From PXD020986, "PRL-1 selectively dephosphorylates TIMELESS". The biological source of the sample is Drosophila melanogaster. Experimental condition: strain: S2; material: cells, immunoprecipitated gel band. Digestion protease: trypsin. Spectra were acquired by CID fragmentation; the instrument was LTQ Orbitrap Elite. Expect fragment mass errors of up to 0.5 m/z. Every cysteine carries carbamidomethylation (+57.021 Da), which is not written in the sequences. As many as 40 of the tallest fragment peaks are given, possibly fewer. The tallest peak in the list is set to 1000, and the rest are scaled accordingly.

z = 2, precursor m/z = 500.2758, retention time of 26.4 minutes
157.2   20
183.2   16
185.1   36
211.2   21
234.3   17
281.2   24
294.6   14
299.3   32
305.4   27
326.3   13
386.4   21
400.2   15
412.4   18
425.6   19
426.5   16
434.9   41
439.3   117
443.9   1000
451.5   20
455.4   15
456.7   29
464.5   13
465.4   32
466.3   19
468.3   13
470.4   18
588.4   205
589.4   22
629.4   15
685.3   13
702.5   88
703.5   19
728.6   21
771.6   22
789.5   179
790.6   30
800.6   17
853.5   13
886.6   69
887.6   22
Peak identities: 234.3 y2 | 305.4 y3 | 588.4 y6 | 702.5 y7 | 789.5 y8 | 886.6 y9 | 443.9 y9++ | 211.2 b2 | 771.6 y8-H2O | 434.9 y9-H2O++ | 281.2 b3-NH3 | 589.4 y6 M+1 | 703.5 y7 M+1 | 790.6 y8 M+1 | 887.6 y9 M+1
Candidate sequences:
1. IPSNPSVASK (0.99)
Modified residues: none | Chemical formula: C43H74N12O15 | Precursor error: -2.6 ppm | Intensity explained: 76% | Bonds covered: 6 of 9 | Protein's organism: Drosophila melanogaster | Residues the ladder does not order: P5-V7, S9-K10